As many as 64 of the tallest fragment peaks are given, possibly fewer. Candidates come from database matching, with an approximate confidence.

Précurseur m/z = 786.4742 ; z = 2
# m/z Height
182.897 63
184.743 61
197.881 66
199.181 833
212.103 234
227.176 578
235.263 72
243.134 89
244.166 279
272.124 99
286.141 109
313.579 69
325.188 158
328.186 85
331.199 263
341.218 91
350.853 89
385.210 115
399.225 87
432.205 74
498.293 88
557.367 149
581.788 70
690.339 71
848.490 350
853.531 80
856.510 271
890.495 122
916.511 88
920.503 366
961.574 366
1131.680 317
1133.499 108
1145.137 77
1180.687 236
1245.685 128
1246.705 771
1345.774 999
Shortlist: {"IIVDGLLQYILSPK": "confident, 99%"}
Modified residues: none
Elemental formula: C75H126N16O20
Monoisotopic mass: 1570.9334 Da
Explained intensity: 67%
Cleavages seen: 9 of 13
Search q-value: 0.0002
Source protein: AP-2 complex subunit alpha (APL3, P38065)
Residues: 460-473
Measured neutral mass: 1570.934 Da
Order not fixed by the main ion series: Q8-Y9, P13-K14
Ions assigned: y2 at 244.166, y3 at 331.199, y5 at 557.367, y7 at 848.490, y8 at 961.574, y10 at 1131.680, y11 at 1246.705, y12 at 1345.774, b2 at 227.176, b5 at 498.293, a2 at 199.181, int. VDG at 272.124, int. DGL at 286.141, int. IVD at 328.186, int. IVDG at 385.210, int. DGLL at 399.225

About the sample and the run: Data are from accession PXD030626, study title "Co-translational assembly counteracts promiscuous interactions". The sample comes from Saccharomyces cerevisiae. Recorded for this sample: material: affinity pull-down eluate. The proteins were cleaved with trypsin. Recorded on Orbitrap Fusion Lumos. These are deconvoluted peaks, so an ion of higher charge, the precursor included, can appear at its 1+ m/z.